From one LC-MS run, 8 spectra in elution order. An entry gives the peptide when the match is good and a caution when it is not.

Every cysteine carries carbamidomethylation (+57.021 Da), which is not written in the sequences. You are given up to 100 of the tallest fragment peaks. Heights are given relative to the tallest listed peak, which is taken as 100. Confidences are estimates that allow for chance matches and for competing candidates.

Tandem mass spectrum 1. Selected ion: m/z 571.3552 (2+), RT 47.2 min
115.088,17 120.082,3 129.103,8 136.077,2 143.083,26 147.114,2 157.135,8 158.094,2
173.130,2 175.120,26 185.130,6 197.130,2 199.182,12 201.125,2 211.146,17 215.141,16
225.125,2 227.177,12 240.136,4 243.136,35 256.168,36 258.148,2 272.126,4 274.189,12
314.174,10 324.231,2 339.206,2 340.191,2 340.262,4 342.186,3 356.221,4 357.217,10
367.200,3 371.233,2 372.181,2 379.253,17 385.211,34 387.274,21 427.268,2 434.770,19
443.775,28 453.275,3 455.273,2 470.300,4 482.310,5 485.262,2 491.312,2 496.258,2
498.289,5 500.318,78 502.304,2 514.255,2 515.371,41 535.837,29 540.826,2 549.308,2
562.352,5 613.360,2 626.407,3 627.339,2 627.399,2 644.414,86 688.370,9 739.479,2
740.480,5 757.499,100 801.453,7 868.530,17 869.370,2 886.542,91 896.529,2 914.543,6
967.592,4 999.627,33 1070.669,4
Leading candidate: AALEIEKLVR
How sure: 0.99
Not ruled out: nothing close
Ion assignments:
ion	m/z
y6	757.499
y7	886.542
y5	644.414
y8(2+)	500.318
y4	515.371
b3	256.168
internal LE	243.136
b4	385.211
y8	999.627
y9(2+)	535.837
y7(2+)	443.775
y1	175.120
b2	143.083
y3	387.274
y7-18(2+)	434.770
y6(2+)	379.253
a2	115.088
internal LE-28	215.141
y2	274.189
a4	357.217
internal ALE	314.174
internal AL-28	157.135
internal AL	185.130
parent-18(2+)	562.352
internal EKLV	470.300
internal EK-18	240.136
b9	967.592
internal LEI	356.221
y9	1070.669
y5-18	626.407
b4-18	367.200
internal LEIE	485.262
b6	627.339
internal EIE	372.181
internal LE-18	225.125
internal IEK	371.233
y8-18(2+)	491.312
internal EK	258.148
y1-17	158.094

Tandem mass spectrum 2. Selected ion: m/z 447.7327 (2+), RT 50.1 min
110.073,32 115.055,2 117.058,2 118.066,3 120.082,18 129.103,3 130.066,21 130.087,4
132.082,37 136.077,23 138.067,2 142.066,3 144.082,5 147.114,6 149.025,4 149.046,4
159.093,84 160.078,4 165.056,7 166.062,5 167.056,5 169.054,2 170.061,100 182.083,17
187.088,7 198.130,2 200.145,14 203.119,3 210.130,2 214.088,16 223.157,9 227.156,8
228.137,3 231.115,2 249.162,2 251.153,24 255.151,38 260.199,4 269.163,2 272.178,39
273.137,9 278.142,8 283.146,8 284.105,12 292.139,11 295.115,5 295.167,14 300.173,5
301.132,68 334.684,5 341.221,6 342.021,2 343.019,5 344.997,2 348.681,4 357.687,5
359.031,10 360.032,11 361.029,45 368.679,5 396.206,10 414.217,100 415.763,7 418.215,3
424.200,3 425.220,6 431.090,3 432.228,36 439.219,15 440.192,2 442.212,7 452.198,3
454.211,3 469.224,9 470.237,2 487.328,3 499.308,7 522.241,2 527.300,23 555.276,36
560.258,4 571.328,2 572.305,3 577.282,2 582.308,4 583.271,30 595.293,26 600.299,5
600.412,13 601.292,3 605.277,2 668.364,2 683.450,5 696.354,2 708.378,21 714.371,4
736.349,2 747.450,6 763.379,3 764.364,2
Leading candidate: WLYHLY
How sure: 0.99
Not ruled out: nothing close
Ion assignments:
ion	m/z
y3-18	414.217
W immonium	159.093
a2	272.178
y3	432.228
H immonium	110.073
y4	595.293
Y immonium	136.077
internal LYHL	527.300
y5	708.378
y1	182.083
parent-17(2+)	439.219
y2	295.167
b2	300.173
b4	600.299
a4	572.305
y4-18	577.282

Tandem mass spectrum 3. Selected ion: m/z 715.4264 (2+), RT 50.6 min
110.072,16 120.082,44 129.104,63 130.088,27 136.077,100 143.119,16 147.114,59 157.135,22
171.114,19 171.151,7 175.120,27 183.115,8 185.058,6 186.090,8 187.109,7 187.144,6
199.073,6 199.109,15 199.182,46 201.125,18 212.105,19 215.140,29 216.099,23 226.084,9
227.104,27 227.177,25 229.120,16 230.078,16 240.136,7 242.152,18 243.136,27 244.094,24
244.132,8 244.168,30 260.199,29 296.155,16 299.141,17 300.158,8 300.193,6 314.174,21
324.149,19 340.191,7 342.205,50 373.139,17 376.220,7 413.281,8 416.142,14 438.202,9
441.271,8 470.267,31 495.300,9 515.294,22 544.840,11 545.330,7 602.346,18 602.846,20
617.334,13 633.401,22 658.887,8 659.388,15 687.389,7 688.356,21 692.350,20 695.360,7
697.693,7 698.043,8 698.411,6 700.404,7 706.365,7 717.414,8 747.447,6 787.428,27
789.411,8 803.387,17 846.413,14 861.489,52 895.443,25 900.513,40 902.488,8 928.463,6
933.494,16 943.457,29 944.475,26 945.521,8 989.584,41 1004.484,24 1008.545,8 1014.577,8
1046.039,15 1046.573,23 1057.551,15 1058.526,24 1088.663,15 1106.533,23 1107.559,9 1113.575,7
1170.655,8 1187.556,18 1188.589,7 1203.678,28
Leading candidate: LLDVKNNPYLIK
How sure: 0.99
Not ruled out: nothing close
Ion assignments:
ion	m/z
Y immonium	136.077
y1-18	129.104
y1	147.114
y7	861.489
b3	342.205
a2	199.182
y8	989.584
y2	260.199
y10	1203.678
y1-17	130.088
b2	227.177
y5	633.401
y10(2+) iso1	602.846
y10(2+)	602.346
y9	1088.663
y8(2+)	495.300
y11(2+)	658.887
b4	441.271
b10	1170.655
a4	413.281
y6	747.447

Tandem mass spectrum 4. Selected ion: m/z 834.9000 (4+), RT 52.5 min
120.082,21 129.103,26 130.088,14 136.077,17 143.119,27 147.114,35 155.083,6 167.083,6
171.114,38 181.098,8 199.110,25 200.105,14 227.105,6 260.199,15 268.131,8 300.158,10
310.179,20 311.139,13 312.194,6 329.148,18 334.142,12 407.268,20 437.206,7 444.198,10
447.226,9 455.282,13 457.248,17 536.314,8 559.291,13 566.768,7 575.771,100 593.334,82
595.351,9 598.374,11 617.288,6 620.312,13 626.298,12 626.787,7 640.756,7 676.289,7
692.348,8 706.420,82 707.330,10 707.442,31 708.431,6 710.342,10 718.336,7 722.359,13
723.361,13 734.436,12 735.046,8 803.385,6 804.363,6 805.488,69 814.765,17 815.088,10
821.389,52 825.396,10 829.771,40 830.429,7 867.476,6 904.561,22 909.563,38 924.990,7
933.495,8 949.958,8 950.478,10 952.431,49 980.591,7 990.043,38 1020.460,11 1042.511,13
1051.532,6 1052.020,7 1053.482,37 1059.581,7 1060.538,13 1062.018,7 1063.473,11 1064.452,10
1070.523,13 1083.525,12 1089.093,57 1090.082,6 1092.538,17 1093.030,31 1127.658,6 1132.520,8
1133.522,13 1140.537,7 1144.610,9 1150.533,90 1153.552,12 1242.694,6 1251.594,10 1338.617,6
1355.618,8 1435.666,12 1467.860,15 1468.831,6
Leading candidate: TPGRAGLLN(deam)TSGTKGLECSPSTPTMNSYFYK
How sure: 0.55
Not ruled out: TPGRAGLLNTSGTKGLECSPSTPTMNSYFYK picked at isotope +1, probability 0.20; TPGR(cit)AGLLNTSGTKGLECSPSTPTMNSYFYK, probability 0.15
Ion assignments for the leading candidate:
ion	m/z
y9(2+)	575.771
y9	1150.533
y6	821.389
y7	952.431
a2	171.114
y8	1053.482
y1	147.114
y1-18	129.103
b2	199.110
F immonium	120.082
y2	310.179
y3	457.248
Y immonium	136.077
y1-17	130.088
y4	620.312
y10(2+)	626.298
y12	1435.666
internal PTMN	444.198
internal GLE	300.158
y10	1251.594
y9-18	1132.520
b2-18	181.098
y12(2+)	718.336
y9-18(2+)	566.768
y6-17	804.363
y11	1338.617
y10-18(2+)	617.288
y6-18	803.385

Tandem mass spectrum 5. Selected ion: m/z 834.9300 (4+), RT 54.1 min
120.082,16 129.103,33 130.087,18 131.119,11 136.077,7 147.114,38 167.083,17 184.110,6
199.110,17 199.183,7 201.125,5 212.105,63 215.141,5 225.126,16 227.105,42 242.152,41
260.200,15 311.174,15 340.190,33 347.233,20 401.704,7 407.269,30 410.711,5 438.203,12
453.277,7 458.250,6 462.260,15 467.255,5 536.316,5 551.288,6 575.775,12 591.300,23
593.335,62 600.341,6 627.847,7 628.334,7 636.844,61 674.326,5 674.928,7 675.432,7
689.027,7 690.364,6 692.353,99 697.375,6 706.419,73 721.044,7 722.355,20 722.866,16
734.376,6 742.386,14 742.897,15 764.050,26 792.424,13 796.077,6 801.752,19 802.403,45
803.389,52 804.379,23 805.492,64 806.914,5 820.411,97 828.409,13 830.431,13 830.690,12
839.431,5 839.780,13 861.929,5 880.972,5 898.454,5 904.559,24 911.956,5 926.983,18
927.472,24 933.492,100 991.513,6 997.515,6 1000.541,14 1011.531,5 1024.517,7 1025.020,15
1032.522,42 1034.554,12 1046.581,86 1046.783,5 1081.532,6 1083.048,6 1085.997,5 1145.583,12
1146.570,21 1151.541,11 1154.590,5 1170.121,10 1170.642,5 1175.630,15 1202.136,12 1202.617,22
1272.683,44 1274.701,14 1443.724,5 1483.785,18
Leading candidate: PQ(deam)SSAFQLLSHRLQCVPNPELLQTEDSLK
How sure: 0.75
Not ruled out: PQSSAFQLLSHRLQCVPNPELLQTEDSLK picked at isotope +1, probability 0.10
Either deamidation, or the instrument picked a heavier isotope.
Ion assignments for the leading candidate:
ion	m/z
y8	933.492
y6	692.353
y7	820.411
y9	1046.581
internal PN	212.105
y11(2+)	636.844
y7-17	803.389
y7-18	802.403
y11	1272.683
b2	227.105
internal QL	242.152
y1	147.114
y1-18	129.103
internal PEL	340.190
b16(2+)	927.472
y5	591.300
b21(2+)	1202.617
y3	347.233
y16-18(2+)	926.983
y13	1483.785
y1-17	130.087
a2	199.110
F immonium	120.082
y2	260.200
y4	462.260
y10	1175.630
internal VPN	311.174
b18-17(2+) iso1	1025.020
y13(2+)	742.386
b22(3+)	839.780
parent-18(4+)	830.431
internal PNPE	438.203
parent-17(4+)	830.690
y11-17(2+)	628.334
b18(3+)	689.027
internal PELL	453.277
y11-18(2+)	627.847
y7-18(2+)	401.704
b18-17(2+)	1024.517
internal PNPEL	551.288
y8-18(2+)	458.250
b26(3+)	997.515
internal PN-28	184.110
y8(2+)	467.255
y7(2+)	410.711
internal LS	201.125

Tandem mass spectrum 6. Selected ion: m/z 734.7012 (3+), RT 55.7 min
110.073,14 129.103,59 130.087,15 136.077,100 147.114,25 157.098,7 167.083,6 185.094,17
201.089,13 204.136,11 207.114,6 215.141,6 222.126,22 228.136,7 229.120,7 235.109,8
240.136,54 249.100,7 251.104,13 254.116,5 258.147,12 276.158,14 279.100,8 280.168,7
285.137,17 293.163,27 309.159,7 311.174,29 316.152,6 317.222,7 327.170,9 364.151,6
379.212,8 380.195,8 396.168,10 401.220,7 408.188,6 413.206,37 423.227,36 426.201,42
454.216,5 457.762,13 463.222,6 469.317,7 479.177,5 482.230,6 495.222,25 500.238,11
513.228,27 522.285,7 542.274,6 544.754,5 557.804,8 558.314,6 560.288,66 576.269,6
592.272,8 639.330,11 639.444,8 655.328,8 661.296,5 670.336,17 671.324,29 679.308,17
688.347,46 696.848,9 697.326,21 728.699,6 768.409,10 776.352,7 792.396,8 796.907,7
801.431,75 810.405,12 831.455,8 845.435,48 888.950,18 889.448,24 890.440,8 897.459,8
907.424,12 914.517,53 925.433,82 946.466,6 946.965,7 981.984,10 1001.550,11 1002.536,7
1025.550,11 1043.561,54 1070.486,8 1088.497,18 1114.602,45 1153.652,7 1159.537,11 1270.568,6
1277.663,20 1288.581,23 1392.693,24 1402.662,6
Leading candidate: (pyro)-QKADSPSIDYAELLQHFEK
How sure: 0.99
Not ruled out: nothing close
Ion assignments:
ion	m/z
Y immonium	136.077
b9	925.433
y6	801.431
y4	560.288
y1-18	129.103
b2	240.136
y8	1043.561
y7	914.517
y14(2+)	845.435
y5	688.347
y9	1114.602
b4	426.201
internal PSID	413.206
y3	423.227
b3	311.174
y5-17	671.324
b3-18	293.163
b5-18	495.222
y1	147.114
y11	1392.693
y15(2+) iso1	889.448
b12	1288.581
b2-18	222.126
b7	697.326
y10	1277.663
b10	1088.497
y15(2+)	888.950
b7-18	679.308
y5-18	670.336
internal SP	185.094
internal HF	285.137
y1-17	130.087
y2	276.158
H immonium	110.073
internal DY-28	251.104
y7(2+)	457.762
internal AE	201.089
b8	810.405
b9-18	907.424
y2-18	258.147
b11	1159.537
y8-18	1025.550
y10(2+)	639.330
y17(2+)	981.984
y11(2+)	696.848
y9(2+)	557.804
b8-18	792.396
internal DY	279.100
b10-18	1070.486
internal LQH	379.212
b16(2+)	890.440
internal YA	235.109
b6-18	592.272
y16(2+) iso1	946.965
internal SP-28	157.098
y6(2+)	401.220
y8(2+)	522.285
internal ID	229.120
y13(2+)	796.907
internal SP-18	167.083
b4-18	408.188
parent-18(3+)	728.699
b12-18	1270.568
internal PSIDY	576.269
internal YAE	364.151
b9(2+)	463.222
y16(2+)	946.466
internal YA-28	207.114
y4-18	542.274
internal SID	316.152
b10(2+)	544.754
b9-18(2+)	454.216

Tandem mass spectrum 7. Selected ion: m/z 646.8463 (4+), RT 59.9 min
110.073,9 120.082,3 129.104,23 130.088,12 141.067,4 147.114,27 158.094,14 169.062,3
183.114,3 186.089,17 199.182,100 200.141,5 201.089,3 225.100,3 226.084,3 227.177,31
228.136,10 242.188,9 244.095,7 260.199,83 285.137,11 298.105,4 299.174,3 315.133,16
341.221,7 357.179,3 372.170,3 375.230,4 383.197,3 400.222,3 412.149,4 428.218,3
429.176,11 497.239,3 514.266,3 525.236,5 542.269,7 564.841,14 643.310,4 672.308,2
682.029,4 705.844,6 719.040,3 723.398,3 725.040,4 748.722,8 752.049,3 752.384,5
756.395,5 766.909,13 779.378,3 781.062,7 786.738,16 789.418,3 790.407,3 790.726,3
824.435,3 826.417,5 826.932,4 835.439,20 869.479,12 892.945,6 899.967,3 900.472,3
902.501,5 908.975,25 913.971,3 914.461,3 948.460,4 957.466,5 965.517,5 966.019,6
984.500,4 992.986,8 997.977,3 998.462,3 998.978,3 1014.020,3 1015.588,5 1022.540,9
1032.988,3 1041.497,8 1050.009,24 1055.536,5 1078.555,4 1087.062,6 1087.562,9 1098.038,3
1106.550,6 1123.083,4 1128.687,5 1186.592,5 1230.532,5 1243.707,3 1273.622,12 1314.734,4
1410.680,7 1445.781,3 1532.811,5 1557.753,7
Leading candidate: LLNAENIFHSMADILLREEDLK
How sure: 0.99
Not ruled out: nothing close
Ion assignments:
ion	m/z
a2	199.182
y2	260.199
b2	227.177
y1	147.114
y15(2+)	908.975
y1-18	129.104
y14(2+)	835.439
internal NA	186.089
internal NAE	315.133
y20(3+)	786.738
y9(2+)	564.841
internal NA-28	158.094
y13(2+)	766.909
y1-17	130.088
internal NAEN	429.176
internal FH	285.137
internal LN	228.136
y2-18	242.188
H immonium	110.073
y18(2+) iso1	1087.562
y17(2+)	1022.540
y19(3+)	748.722
b3	341.221
internal EN	244.095
y16(2+) iso1	966.019
y18(2+)	1087.062
internal LN-28	200.141
y13	1532.811
y16(2+)	965.517
y7	902.501
y8	1015.588
y18(3+)	725.040
y14-17(2+)	826.932
y17(3+)	682.029
y3	375.230
y18-17(2+)	1078.555
y11	1314.734
y12(2+)	723.398
internal HS	225.100
y6	789.418
internal LNA	299.174
y21(3+)	824.435
y15-18(2+) iso1	900.472
internal LNAE	428.218
F immonium	120.082
y12	1445.781
internal AE	201.089
y17-17(2+)	1014.020
y10	1243.707
internal ENI	357.179
internal EN-18	226.084
y15-18(2+)	899.967
internal FHS	372.170

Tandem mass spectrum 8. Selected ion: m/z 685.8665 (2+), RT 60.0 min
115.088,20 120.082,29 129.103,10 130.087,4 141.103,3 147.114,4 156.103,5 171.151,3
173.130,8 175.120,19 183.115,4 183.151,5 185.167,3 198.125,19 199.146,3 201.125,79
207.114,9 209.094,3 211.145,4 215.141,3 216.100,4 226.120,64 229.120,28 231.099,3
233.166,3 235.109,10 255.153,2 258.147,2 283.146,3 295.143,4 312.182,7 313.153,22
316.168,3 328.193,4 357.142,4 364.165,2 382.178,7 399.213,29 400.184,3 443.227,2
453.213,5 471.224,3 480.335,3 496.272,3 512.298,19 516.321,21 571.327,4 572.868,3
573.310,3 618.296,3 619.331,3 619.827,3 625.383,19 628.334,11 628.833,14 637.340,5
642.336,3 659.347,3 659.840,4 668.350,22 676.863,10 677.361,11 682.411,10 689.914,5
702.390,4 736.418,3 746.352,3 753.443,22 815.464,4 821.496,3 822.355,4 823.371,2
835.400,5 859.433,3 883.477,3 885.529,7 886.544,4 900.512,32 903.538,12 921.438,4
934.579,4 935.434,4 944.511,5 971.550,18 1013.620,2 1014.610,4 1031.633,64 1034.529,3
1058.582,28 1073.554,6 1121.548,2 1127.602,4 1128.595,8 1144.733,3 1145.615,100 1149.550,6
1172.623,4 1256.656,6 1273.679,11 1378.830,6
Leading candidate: PQSSAFQLLSHR
How sure: 0.99
Not ruled out: nothing close
Ion assignments:
ion	m/z
y10	1145.615
internal LS	201.125
b2	226.120
y7	900.512
F immonium	120.082
y3	399.213
y9	1058.582
b3	313.153
y6	753.443
y1	175.120
y5	625.383
a2	198.125
y4	512.298
y8	971.550
y11-17(2+)	628.833
parent-17(2+)	677.361
y11	1273.679
y11-18(2+)	628.334
parent-18(2+)	676.863
internal LS-28	173.130
y10-17	1128.595
b4-18	382.178
y2	312.182
y11-17	1256.656
y11(2+)	637.340
b5-18	453.213
internal LS-18	183.115
y10-18	1127.602
internal QS	216.100
b3-18	295.143
b7	746.352
b5	471.224
b6	618.296
y6-17	736.418
b8	859.433
y10(2+)	573.310
b2-17	209.094
b4	400.184
a5	443.227

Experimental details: The analysed material came from Homo sapiens. Fragmentation was done with HCD.